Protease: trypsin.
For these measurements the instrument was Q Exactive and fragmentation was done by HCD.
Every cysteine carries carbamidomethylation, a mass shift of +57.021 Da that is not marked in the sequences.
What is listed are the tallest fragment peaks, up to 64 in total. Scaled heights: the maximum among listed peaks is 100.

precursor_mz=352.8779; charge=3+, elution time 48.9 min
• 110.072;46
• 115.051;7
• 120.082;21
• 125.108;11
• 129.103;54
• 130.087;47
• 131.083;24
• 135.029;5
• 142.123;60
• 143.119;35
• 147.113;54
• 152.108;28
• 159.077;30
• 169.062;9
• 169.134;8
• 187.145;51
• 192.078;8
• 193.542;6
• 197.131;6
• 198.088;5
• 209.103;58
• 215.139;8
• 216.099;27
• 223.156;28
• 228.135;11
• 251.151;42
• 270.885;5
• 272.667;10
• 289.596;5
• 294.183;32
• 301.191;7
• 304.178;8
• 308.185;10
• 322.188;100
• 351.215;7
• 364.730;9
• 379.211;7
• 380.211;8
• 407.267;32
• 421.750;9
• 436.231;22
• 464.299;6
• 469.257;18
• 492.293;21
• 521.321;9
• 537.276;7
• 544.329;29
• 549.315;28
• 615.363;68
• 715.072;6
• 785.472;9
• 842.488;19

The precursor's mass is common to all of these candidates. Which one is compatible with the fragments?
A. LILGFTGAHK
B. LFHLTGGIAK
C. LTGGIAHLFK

Selected: C, LTGGIAHLFK. Count of matched b and y ions: 1 for A, 1 for B and 12 for C.

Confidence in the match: 99%
Peak annotations:
147.11  y1
294.18  y2
407.27  y3
544.33  y4
272.67  y4²⁺
615.36  y5
308.19  y5²⁺
364.73  y6²⁺
785.47  y7
842.49  y8
421.75  y8²⁺
215.14  b2
129.10  y1-H2O
130.09  y1-NH3
197.13  b2-H2O
187.15  a2
198.09  int TGG-H2O
216.10  int TGG
228.14  int GGI
322.19  int IAH
379.21  int GIAH
469.26  int AHLF
110.07  Imm-H
120.08  Imm-F